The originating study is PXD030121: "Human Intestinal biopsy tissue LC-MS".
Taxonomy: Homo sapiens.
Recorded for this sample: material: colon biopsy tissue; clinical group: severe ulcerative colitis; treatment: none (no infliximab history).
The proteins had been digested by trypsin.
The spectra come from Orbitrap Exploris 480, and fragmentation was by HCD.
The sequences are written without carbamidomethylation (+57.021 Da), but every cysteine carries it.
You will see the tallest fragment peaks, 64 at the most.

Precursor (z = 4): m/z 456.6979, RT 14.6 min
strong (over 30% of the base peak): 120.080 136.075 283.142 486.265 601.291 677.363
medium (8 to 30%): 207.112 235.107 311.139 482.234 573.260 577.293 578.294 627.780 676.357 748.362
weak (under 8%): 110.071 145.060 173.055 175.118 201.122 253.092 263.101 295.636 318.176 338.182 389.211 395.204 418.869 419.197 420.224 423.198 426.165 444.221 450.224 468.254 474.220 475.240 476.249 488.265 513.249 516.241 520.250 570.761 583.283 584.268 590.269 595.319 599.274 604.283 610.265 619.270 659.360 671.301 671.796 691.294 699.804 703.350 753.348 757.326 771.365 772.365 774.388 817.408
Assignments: immonium Y (136.075) | a(2) (283.142) | immonium F (120.080) | internal FD-28 (235.107) | y(11)^2 (627.780) | b(2) (311.139) | y(10)^2 (599.274) | y(5) (703.350) | y(6) (774.388) | y(2) (338.182) | y(1) (175.118) | y(8)^2 (513.249) | y(13)^2 (699.804) | b(3) (426.165) | y(4) (604.283) | y(12)^2 (671.301) | internal DG (173.055) | internal GS (145.060) | immonium H (110.071) | y(14)^2 (757.326) | y(9)^2 (570.761) | y(3) (475.240) | y(11)-17^2 (619.270) | internal FD (263.101) | y(10)-18^2 (590.269) | y(13)-17^2 (691.294)
Candidate: YFDGSGGN(deam)NHAVEHYR
Certainty: fairly confident
Also possible: YFDGSGGNN(deam)HAVEHYR (doubtful)
Localization is not certain.
Elemental formula: C79H106N24O27 | Bonds covered: 13 of 15 | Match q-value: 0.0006 | Taxon: Homo sapiens | Observed mass: 1822.762 Da | Stretches of unproven order: Y1-F2, N9-H10